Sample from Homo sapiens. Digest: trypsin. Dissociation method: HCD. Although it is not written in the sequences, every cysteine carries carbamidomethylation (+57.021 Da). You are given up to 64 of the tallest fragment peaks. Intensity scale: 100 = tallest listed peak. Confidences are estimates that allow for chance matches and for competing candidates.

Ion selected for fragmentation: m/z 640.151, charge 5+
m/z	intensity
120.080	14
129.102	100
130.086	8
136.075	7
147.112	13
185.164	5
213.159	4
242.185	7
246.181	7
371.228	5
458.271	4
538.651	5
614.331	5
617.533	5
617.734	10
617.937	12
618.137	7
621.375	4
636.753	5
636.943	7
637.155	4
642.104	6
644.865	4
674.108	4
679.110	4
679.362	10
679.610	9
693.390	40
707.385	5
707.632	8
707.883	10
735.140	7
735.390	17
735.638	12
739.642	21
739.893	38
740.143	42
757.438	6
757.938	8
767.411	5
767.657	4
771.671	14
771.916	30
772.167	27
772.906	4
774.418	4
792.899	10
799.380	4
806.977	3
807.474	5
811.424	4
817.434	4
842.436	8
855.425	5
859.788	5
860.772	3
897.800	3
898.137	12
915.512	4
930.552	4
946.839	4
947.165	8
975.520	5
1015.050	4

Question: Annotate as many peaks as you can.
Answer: y1+ = 147.112, y2+ = 246.181, y11++ = 644.865, y12++ = 693.390, y13++ = 757.438, y14++ = 806.977, y18++ = 1015.050, y26^5 = 617.533, b2+ = 242.185, b3+ = 371.228, b5+ = 621.375, b13++ = 792.899, b14++ = 842.436, b23+++ = 897.800, b24+++ = 946.839, y1-H2O+ = 129.102, y1-NH3+ = 130.086, precursor-NH3^5 = 636.753, imm. F = 120.080, imm. Y = 136.075, y26^5 M+1 = 617.734, y26^5 M+2 = 617.937, y26^5 M+3 = 618.137, y13++ M+1 = 757.938, y14++ M+1 = 807.474

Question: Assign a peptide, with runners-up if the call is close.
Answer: IKELHQQYKEASEVKPPRDITAEFLVK [0.99]